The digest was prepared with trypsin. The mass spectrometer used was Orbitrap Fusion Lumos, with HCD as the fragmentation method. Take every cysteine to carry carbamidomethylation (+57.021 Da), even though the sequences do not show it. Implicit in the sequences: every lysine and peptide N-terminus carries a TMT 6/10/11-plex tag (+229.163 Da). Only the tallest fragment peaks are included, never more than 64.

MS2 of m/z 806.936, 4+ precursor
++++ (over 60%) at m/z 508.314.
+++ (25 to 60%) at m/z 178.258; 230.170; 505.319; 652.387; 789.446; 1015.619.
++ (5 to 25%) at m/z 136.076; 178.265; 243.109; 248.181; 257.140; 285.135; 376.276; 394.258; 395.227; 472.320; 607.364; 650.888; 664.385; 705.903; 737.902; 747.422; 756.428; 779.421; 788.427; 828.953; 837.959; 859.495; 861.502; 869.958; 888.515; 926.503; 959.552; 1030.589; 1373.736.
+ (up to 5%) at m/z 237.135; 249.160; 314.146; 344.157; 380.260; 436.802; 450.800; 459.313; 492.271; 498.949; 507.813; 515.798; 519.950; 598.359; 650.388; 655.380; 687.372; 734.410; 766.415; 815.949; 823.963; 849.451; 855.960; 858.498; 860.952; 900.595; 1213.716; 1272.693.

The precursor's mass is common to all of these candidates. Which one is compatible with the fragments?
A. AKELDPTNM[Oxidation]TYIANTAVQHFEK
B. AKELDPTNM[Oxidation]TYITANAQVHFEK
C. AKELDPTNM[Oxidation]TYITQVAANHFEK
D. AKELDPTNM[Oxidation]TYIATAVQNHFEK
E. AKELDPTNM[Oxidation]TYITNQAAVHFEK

Answer: E, AKELDPTNM[Oxidation]TYITNQAAVHFEK.

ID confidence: 99%
What each peak is: 136.076 [Imm-Y], 230.170 [cleaved tag], 237.135 [int VH], 243.109 [int NQ], 257.140 [int HF-CO], 285.135 [int HF], 314.146 [int NQA], 344.157 [int TNQ], 376.276 [y1], 394.258 [b3²⁺], 395.227 [y4²⁺], 450.800 [b4²⁺], 505.319 [y2], 508.314 [b5²⁺], 515.798 [y7²⁺], 598.359 [b7-H2O²⁺], 607.364 [b7²⁺], 652.387 [y3], 655.380 [b8-H2O²⁺], 664.385 [b8²⁺], 687.372 [y10²⁺], 737.902 [b9²⁺], 779.421 [b10-H2O²⁺], 788.427 [b10²⁺], 789.446 [y4], 860.952 [b11-H2O²⁺], 869.958 [b11²⁺], 888.515 [y5], 900.595 [b4], 926.503 [b12²⁺], 959.552 [y6], 1015.619 [b5], 1030.589 [y7], 1213.716 [b7], 1272.693 [y9], 1373.736 [y10]